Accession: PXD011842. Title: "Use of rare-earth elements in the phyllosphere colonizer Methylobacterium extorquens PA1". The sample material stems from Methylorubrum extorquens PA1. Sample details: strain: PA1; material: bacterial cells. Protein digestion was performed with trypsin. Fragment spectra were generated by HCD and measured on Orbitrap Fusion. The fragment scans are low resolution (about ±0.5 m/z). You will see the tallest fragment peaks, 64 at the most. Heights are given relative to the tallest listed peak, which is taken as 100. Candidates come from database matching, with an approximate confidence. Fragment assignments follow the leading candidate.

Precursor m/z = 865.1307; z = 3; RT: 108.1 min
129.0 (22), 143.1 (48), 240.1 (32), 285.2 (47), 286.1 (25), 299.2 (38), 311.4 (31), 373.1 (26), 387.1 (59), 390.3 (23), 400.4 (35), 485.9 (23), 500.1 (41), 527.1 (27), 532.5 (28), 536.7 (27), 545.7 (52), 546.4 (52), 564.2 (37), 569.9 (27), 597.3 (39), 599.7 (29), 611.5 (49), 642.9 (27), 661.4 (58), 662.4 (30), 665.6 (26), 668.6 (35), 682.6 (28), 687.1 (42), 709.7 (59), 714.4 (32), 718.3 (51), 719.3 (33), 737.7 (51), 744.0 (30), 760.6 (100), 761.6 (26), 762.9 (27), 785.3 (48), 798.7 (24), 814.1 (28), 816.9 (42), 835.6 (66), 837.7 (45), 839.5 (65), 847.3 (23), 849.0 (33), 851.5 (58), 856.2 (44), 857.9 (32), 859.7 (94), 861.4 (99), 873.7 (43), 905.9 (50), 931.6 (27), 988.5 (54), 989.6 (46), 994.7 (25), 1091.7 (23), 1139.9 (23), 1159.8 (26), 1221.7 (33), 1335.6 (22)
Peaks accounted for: 143.1 a1; 299.2 b2; 532.5 y4; 611.5 b10²⁺; 661.4 y5; 662.4 y5 13C; 687.1 y12²⁺; 718.3 b12²⁺; 760.6 y6; 816.9 y14²⁺; 861.4 b15²⁺; 873.7 y7; 988.5 y8; 1221.7 b10
Sequences that fit: {"(cam)-LQVEHPVTEMITGLDLVELMIR": 0.70, "anything else": 0.30}